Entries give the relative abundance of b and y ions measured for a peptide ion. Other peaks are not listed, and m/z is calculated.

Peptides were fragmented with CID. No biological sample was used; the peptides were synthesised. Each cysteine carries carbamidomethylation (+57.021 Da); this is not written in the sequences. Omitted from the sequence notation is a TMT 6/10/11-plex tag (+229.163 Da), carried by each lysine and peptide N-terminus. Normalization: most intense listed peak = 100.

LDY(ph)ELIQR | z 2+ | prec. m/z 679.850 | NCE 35
1184.580 49 b7
1056.522 100 b6
1016.445 37 y7
943.438 81 b5
901.418 88 y6
830.353 62 b4
701.311 9 b3
658.388 11 y5
529.346 49 y4
458.281 99 b2
416.262 19 y3
343.254 20 b1
303.178 37 y2

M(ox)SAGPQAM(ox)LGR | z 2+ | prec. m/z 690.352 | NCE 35
1205.586 25 b10
1148.564 20 b9
1035.480 30 b8
1003.499 100 y10
916.467 60 y9
888.445 38 b7
845.430 70 y8
817.408 38 b6
788.408 38 y7
592.296 48 b4
563.297 10 y5
535.275 77 b3
502.253 8 y10++
492.260 12 y4
464.238 48 b2
394.708 2 y7++
377.206 58 b1
346.181 20 y6++
345.224 18 y3
232.140 18 y2

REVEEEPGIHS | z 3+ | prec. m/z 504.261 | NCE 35
1001.510 2 b6
639.310 15 y6
634.838 7 b9++
578.296 100 b8++
549.785 10 b7++
510.267 10 y5
501.259 10 b6++
449.201 12 y8++
436.737 51 b5++
372.216 17 b4++
356.193 5 y3
258.161 5 b2++

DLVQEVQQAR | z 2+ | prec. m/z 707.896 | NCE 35
1240.673 19 b9
1169.636 17 b8
1070.595 67 y9
1041.578 30 b7
957.511 58 y8
913.519 56 b6
858.443 72 y7
814.451 100 b5
730.384 28 y6
685.408 44 b4
601.342 70 y5
557.350 74 b3
502.273 15 y4
458.281 65 b2
429.725 1 y7++
374.215 5 y3
345.197 79 b1
246.156 3 y2

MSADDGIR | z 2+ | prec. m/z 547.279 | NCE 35
919.439 12 b7
806.355 14 b6
749.334 100 b5
733.348 7 y7
646.315 2 y6
634.307 88 b4
519.280 5 b3
460.251 70 y4
448.243 3 b2
361.211 7 b1
345.224 100 y3
230.629 6 y4++
175.119 8 y1